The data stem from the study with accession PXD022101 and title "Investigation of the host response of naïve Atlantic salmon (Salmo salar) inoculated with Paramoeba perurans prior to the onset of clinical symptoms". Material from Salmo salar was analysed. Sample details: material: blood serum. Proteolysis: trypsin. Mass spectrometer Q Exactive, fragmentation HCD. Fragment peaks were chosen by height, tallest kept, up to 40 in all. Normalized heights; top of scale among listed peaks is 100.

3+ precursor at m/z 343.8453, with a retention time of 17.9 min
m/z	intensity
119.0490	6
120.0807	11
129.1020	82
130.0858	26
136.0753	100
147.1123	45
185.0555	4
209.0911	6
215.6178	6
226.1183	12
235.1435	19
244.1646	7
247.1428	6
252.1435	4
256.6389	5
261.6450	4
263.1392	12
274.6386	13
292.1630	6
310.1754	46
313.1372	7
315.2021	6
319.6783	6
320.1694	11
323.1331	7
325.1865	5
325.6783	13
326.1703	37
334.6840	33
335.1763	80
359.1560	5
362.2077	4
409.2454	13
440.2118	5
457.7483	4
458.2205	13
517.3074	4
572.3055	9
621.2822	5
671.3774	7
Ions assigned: 147.1123 = y1, 310.1754 = y2, 409.2454 = y3, 572.3055 = y4, 671.3774 = y5, 457.7483 = y7++, 359.1560 = b3, 458.2205 = b4, 621.2822 = b5, 129.1020 = y1-H2O, 130.0858 = y1-NH3, 292.1630 = y2-H2O, 440.2118 = b4-H2O, 362.2077 = int. VYV, 136.0753 = imm. Y
Putative peptide: DDKVYVYK (prob. 99%)
Precursor mass error: -3.7 ppm
Intensity explained: 53%
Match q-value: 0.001
Species: Salmo salar
Measured neutral mass: 1028.514 Da